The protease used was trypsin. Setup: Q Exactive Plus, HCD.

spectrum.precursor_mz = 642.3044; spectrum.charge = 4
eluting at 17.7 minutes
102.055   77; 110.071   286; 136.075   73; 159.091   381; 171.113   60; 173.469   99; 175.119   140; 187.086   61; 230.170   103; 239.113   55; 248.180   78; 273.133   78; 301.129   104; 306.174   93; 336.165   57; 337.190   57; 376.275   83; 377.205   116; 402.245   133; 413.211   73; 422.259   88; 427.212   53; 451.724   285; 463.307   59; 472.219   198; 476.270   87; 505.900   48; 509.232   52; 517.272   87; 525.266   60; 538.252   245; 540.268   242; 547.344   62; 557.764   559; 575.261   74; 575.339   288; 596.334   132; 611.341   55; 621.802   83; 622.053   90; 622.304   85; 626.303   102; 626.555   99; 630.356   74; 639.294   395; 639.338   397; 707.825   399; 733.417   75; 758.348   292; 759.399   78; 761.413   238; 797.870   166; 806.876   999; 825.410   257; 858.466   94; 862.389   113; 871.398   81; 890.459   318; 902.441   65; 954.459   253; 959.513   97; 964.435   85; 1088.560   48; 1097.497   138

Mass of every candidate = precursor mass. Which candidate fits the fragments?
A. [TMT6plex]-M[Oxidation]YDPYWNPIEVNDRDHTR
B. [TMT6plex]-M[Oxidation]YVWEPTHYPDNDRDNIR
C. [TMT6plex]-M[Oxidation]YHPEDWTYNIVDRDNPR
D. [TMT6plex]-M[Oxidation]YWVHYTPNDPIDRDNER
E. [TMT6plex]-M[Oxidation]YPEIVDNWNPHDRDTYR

B = [TMT6plex]-M[Oxidation]YVWEPTHYPDNDRDNIR. Ion matches (b and y): 3 for A, 21 for B, 3 for C, 5 for D and 4 for E.

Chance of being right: 99%
Fragment assignments: 175.119 y1; 402.245 y3; 517.272 y4; 337.190 y5++; 902.441 y7; 451.724 y7++; 557.764 y9++; 639.294 y10++; 707.825 y11++; 472.219 y11+++; 758.348 y12++; 505.900 y12+++; 806.876 y13++; 538.252 y13+++; 871.398 y14++; 964.435 y15++; 377.205 b1; 540.268 b2; 639.338 b3; 825.410 b4; 954.459 b5; 1097.497 y9-NH3; 797.870 y13-H2O++; 862.389 y14-H2O++; 476.270 b2-CH4SO; 575.339 b3-CH4SO; 761.413 b4-CH4SO; 890.459 b5-CH4SO; 1088.560 b7-CH4SO; 611.341 a3; 626.303 prec-CH4SO++++; 239.113 TH internal; 273.133 HY-CO internal; 301.129 HY internal; 336.165 PTH internal; 102.055 immonium E; 110.071 immonium H; 136.075 immonium Y; 159.091 immonium W; 230.170 tag ion; 626.555 prec-CH4SO++++ 13C
Further peaks fit a co-eluting peptide: [TMT6plex]-GHTAPC[Carbamidomethyl]LTVELSPTGR, charge 3, m/z 642.34; its peaks: 596.334 b4; 630.356 y6; 759.399 y7; 858.466 y8; 959.513 y9